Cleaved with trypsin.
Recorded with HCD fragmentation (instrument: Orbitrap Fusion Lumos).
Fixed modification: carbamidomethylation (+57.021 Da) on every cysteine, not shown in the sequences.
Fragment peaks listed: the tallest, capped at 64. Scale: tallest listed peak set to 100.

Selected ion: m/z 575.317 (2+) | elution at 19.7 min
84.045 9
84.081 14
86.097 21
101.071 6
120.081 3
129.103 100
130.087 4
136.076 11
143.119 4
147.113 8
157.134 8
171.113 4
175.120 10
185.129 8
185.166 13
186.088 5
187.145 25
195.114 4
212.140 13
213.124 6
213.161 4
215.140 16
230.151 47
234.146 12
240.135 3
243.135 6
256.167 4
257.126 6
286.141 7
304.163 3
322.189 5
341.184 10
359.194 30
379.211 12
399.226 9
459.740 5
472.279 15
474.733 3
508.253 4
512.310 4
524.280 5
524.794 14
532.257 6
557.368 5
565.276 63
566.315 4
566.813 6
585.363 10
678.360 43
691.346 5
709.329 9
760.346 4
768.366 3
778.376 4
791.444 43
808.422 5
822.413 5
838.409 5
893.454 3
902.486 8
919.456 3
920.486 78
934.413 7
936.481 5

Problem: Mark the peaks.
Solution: 175.120: y1, 322.189: y2, 379.211: y3, 508.253: y4, 565.276: y5, 678.360: y6, 791.444: y7, 920.486: y8, 524.794: y9²⁺, 230.151: b2, 359.194: b3, 472.279: b4, 585.363: b5, 212.140: b2-H2O, 213.124: b2-NH3, 341.184: b3-H2O, 557.368: a5, 566.315: precursor-H2O²⁺, 143.119: internal IG-CO, 171.113: internal IG, 215.140: internal EL-CO, 243.135: internal EL, 84.045: imm(E-H2O), 84.081: imm(K-NH3), 86.097: imm(L/I), 120.081: imm(F)

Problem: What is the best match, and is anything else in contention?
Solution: TKELIGEGFR (0.99)

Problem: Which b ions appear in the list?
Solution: b2, b3, b4 and b5.

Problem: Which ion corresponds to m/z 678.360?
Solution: The peak at m/z 678.360 is assigned to y6, which represents the last 6 residues (IGEGFR), charge 1+.

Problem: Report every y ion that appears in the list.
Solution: y1, y2, y3, y4, y5, y6, y7, y8 and y9.